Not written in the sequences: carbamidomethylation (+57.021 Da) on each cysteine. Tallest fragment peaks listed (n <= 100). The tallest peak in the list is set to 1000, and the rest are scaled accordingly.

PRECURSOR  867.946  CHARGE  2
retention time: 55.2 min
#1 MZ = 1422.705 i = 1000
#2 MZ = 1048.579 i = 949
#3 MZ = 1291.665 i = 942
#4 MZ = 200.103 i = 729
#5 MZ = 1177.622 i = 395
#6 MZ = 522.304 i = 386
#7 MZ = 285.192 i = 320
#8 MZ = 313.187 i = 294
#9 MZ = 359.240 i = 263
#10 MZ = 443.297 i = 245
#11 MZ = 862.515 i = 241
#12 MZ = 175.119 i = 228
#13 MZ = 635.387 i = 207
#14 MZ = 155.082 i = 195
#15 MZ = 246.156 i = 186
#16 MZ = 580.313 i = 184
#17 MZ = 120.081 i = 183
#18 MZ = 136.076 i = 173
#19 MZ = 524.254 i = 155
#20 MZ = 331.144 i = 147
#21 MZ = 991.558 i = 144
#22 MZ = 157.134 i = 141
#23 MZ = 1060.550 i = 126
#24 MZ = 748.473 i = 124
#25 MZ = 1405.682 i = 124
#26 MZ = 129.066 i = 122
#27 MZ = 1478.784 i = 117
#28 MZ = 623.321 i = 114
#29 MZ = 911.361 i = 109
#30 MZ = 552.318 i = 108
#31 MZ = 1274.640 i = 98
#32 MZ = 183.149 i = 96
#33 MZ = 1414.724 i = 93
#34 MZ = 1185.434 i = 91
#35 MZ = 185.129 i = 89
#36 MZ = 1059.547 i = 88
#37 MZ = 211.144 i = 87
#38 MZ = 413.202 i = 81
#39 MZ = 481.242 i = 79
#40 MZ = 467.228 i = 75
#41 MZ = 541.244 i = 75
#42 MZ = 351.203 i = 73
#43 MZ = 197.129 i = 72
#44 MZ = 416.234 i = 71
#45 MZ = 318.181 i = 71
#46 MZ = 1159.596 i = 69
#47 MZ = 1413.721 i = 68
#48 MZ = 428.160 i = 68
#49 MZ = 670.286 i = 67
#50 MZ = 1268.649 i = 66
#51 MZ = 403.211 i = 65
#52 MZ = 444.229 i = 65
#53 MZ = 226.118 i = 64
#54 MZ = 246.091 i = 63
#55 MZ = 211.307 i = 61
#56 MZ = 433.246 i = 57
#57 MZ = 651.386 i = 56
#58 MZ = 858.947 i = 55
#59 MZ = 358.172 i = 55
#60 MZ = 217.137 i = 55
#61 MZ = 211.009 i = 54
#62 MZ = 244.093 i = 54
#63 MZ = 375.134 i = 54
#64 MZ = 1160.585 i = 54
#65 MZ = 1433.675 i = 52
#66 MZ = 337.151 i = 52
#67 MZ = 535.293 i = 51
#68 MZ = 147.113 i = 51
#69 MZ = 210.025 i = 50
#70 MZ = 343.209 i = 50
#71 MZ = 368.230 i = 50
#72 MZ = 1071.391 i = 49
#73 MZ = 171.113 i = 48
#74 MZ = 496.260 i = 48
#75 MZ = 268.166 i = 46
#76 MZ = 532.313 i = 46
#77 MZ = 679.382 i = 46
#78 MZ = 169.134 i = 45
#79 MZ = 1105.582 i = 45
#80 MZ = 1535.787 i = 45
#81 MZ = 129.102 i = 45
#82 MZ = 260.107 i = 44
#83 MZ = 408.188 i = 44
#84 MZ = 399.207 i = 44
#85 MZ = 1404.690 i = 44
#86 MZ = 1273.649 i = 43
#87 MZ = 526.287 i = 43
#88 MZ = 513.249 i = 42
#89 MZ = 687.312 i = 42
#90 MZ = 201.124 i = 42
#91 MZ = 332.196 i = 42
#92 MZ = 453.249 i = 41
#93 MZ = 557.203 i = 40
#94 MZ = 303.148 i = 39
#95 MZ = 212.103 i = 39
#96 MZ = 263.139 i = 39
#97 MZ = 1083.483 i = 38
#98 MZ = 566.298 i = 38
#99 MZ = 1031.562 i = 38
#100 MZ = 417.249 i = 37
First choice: GAAIMNEGENLLYLAR, probability 0.99
Mods: none
Chemical formula: C75H123N21O24S
Intensity explained: 64%
Cleavages seen: 14 of 15
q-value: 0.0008
Observed mass: 1733.877 Da
Cleavage: one end was not made by the enzyme
Assigned peaks: [(129.066, "b2"), (136.076, "immonium Y"), (157.134, "int. AI-CO"), (175.119, "y1"), (185.129, "int. AI"), (200.103, "b3"), (244.093, "int. NE"), (246.091, "int. MN"), (246.156, "y2"), (285.192, "a4"), (313.187, "b4"), (359.240, "y3"), (375.134, "int. MNE"), (416.234, "a5"), (444.229, "b5"), (522.304, "y4"), (541.244, "b6-NH3"), (580.313, "y10-H2O++"), (635.387, "y5"), (670.286, "b7-NH3"), (687.312, "b7"), (748.473, "y6"), (858.947, "parent-H2O++"), (862.515, "y7"), (991.558, "y8"), (1048.579, "y9"), (1083.483, "b11-NH3"), (1160.585, "y10-NH3"), (1177.622, "y10"), (1273.649, "y11-H2O"), (1274.640, "y11-NH3"), (1291.665, "y11"), (1404.690, "y12-H2O"), (1405.682, "y12-NH3"), (1422.705, "y12"), (1535.787, "y13")]

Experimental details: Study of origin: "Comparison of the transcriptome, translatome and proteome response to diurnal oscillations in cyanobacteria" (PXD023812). The biological material was derived from Synechocystis sp. PCC 6803 substr. GT-I. Conditions of this sample: strain: PCC 6803 substrain GT-I; material: cells; medium: BG-11; setting: turbidostat photobioreactor, artificial day-night light regime, 7% CO2. Digest: trypsin. For these measurements the instrument was Q Exactive HF and fragmentation was done by HCD.